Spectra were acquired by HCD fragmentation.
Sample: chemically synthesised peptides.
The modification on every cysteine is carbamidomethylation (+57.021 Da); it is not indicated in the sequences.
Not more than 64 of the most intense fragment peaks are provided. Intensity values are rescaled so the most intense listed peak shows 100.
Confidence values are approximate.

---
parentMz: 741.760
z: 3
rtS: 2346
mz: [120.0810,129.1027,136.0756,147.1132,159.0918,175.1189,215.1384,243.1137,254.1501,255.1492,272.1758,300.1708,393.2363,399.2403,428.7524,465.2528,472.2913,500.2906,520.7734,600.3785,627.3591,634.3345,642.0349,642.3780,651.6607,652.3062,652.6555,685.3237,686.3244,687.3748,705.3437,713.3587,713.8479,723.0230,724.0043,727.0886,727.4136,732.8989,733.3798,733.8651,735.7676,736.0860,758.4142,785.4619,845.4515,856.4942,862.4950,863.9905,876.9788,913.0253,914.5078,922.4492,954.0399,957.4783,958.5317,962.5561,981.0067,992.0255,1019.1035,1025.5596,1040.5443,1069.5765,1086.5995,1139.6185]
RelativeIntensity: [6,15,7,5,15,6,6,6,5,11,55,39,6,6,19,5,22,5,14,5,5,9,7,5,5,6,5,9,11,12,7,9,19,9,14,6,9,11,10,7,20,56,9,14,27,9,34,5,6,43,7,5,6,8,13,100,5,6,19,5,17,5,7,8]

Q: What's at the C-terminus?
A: The residue is arginine (R).

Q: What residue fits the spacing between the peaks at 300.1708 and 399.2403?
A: They sit 99.0695 apart, and that matches valine (V) (residue mass 99.0684).

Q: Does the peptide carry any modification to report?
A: No, there is none to report.

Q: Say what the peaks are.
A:
y1 175.1189
y4 472.2913
y5 600.3785
y7 785.4619
y7²⁺ 393.2363
y8 856.4942
y8²⁺ 428.7524
y10 1086.5995
y16²⁺ 862.4950
y17²⁺ 913.0253
y18²⁺ 962.5561
y18³⁺ 642.0349
y19²⁺ 1019.1035
b2 300.1708
b3 399.2403
b4 500.2906
y10-NH3 1069.5765
y11-H2O 1139.6185
y18-NH3²⁺ 954.0399
a2 272.1758
p-H2O³⁺ 735.7676
p-NH3³⁺ 736.0860
internal-TL 215.1384
imm(W) 159.0918

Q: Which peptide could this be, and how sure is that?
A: WLVTPVRTLATEAGQKPSLR
Estimated confidence: almost certain, 99%